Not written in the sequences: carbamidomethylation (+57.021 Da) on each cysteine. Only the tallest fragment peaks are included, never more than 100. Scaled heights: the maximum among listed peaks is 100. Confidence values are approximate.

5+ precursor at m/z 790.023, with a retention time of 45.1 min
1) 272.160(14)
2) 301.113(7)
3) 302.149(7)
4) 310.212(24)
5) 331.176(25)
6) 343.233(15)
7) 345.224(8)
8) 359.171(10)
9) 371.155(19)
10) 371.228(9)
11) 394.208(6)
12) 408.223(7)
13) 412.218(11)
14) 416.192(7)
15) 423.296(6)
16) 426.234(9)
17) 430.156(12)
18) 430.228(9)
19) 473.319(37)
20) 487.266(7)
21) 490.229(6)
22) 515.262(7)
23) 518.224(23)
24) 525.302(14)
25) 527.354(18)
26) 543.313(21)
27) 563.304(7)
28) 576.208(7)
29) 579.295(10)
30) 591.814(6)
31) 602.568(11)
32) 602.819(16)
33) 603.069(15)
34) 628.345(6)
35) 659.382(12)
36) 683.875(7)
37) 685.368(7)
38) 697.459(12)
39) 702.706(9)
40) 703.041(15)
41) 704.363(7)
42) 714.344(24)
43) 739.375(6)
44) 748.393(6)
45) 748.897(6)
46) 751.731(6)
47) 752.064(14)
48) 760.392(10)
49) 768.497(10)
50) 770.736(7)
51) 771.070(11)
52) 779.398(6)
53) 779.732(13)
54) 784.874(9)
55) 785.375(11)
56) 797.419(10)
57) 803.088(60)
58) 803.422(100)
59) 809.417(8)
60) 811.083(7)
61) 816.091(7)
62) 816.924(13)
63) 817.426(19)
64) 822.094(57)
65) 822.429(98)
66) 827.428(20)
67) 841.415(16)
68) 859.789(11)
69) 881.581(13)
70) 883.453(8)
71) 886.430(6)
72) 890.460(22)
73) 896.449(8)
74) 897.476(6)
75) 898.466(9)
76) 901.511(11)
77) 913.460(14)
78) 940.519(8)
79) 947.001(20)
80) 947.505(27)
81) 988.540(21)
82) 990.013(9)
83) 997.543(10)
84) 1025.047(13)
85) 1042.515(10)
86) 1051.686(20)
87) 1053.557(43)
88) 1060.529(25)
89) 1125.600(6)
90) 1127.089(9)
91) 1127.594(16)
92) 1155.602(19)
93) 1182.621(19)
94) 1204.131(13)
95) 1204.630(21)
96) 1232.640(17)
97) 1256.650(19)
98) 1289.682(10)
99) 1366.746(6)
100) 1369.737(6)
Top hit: LSAVTAPSGEFPVILGPGFGGVIFHEAIGHSLEADGIRK
Assignment confidence: 0.99
Modified residues: none; Molecular formula: C181H281N47O52; Calculated mass: 3945.0789 Da; Explained intensity: 69%; Bond coverage: 24 of 38; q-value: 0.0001; Protein's organism: Coprothermobacter proteolyticus; Order not shown by the fragments: L1-A3, T5-A6, P7-E10, P12-V13, G21-V22, A27-I28, L32-E33, A34-D35, G36-K39
Fragment ions: 272.160 b3, 302.149 PGF internal, 310.212 PVI internal, 343.233 a4, 359.171 GPGF internal, 371.155 PSGE internal, 371.228 b4, 416.192 PGFGG internal, 423.296 PVIL internal, 473.319 y4, 515.262 PGFGGV internal, 518.224 PSGEF internal, 525.302 b6-H2O, 543.313 b6, 563.304 y10++, 591.814 y11++, 659.382 y6, 683.875 y13++, 702.706 y20+++, 703.041 y20+++ iso1, 748.393 y14++, 748.897 y14++ iso1, 751.731 y21+++, 752.064 y21+++ iso1, 770.736 y22+++, 771.070 y22+++ iso1, 803.088 y23+++, 803.422 y23+++ iso1, 816.924 y15++, 817.426 y15++ iso1, 822.094 y24+++, 822.429 y24+++ iso1, 859.789 y25+++, 890.460 y16++, 897.476 y26+++, 901.511 y8, 913.460 b10, 947.001 y17++, 947.505 y17++ iso1, 988.540 y9, 1025.047 y19++, 1042.515 b11-H2O, 1053.557 y20++, 1060.529 b11, 1125.600 y10, 1127.089 y21++, 1127.594 y21++ iso1, 1155.602 y22++, 1182.621 y11, 1204.131 y23++, 1204.630 y23++ iso1, 1232.640 y24++, 1256.650 b13, 1366.746 y13, 1369.737 b14

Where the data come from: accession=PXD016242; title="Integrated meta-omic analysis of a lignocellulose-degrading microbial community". Experimental condition: organism: SEM1b microbial consortium (Ruminiclostridium thermocellum, Coprothermobacter proteolyticus, Methanothermobacter thermautotrophicus and others); material: cells from culture; medium: spruce cellulose medium; time: 18 h. The proteins had been digested by trypsin. Tandem mass spectra were obtained on Q Exactive by means of HCD fragmentation.